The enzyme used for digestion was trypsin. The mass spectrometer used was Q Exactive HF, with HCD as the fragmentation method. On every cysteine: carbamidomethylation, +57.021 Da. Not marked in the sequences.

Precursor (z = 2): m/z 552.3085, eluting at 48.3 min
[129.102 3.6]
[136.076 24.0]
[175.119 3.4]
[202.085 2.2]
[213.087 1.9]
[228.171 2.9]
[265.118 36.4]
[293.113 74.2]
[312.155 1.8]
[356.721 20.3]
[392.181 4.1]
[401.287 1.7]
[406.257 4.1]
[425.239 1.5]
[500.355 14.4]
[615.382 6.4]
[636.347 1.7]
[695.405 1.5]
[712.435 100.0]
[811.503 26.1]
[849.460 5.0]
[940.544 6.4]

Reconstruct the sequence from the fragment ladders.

The neutral mass is 1102.602 Da for the 2+ precursor at m/z 552.3085.

The y series goes from the C-terminus, and its starting value is water plus a proton (19.018):
y1 175.119: +156.101 = R
y3 401.287: +226.168 = a gap consistent with L/I + L/I
y4 500.355: +99.068 = V
y5 615.382: +115.027 = D
y6 712.435: +97.053 = P
y7 811.503: +99.068 = V
y8 940.544: +129.041 = E
Intact peptide (MH+) less the final y ion: 163.07 = Y

b series, N-terminal residue first, counted from a proton (1.007):
b2 293.113: +292.106 = a mass that would fit E + Y
b3 392.181: +99.068 = V

Result: YEVPDV[226.168]R, incomplete where a mass is shown.

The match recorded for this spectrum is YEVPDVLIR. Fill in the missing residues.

226.168 = LI (calculated 226.168)
Total: 1102.602 Da calculated, 1102.602 Da from the precursor.

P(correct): 99%
Matched peaks:
y1 +R	175.119
y3 +LI	401.287
y4 +V	500.355
y5 +D	615.382
y6 +P	712.435
y6++	356.721
y7 +V	811.503
y7++	406.257
y8 +E	940.544
b2 +YE	293.113
b3 +V	392.181
y6-NH3	695.405
a2	265.118
internal PD	213.087
internal VPD	312.155
internal PDVL	425.239
imm Y	136.076